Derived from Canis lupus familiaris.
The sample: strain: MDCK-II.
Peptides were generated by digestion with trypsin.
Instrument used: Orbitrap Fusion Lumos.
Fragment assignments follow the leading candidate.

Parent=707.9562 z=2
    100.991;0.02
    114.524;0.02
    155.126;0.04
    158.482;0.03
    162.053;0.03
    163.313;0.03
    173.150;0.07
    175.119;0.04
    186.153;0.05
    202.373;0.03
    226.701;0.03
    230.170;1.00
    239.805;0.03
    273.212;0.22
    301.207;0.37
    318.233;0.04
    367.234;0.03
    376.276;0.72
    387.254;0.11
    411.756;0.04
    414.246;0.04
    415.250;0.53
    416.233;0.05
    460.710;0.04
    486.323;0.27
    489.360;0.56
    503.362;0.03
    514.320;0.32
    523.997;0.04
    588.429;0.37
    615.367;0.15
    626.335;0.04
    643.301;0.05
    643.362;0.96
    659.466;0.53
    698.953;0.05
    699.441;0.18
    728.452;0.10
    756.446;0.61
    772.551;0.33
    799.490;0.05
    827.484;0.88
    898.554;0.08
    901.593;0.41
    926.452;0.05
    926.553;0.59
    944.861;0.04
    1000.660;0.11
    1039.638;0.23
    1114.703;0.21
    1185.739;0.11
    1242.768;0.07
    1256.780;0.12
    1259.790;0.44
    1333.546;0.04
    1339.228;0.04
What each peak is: 376.276 -> y1 +K[TMT6plex], 489.360 -> y2 +L, 588.429 -> y3 +V, 659.466 -> y4 +A, 772.551 -> y5 +I, 901.593 -> y6 +E, 1000.660 -> y7 +V, 1114.703 -> y8 +N, 301.207 -> b1 +[TMT6plex]-A, 415.250 -> b2 +N, 514.320 -> b3 +V, 643.362 -> b4 +E, 756.446 -> b5 +I, 827.484 -> b6 +A, 926.553 -> b7 +V, 1039.638 -> b8 +L, 626.335 -> b4-NH3, 273.212 -> a1, 387.254 -> a2, 486.323 -> a3, 615.367 -> a4, 728.452 -> a5, 799.490 -> a6, 898.554 -> a7, 698.953 -> prec-H2O++, 699.441 -> prec-NH3++, 230.170 -> whole tag
Match: [TMT6plex]-ANVEIAVLK[TMT6plex]
Chance of being right: 0.99
Modifications: a TMT 6/10/11-plex tag on the N-terminus and a TMT 6/10/11-plex tag on K9
Calculated mass: 1413.8961 Da
Precursor mass error: +1.2 ppm
Protein match: Cadherin-1 (CDH1, F1PAA9)
Taxon: Canis lupus
Neutral mass: 1413.898 Da
Order not fixed by the main ion series: none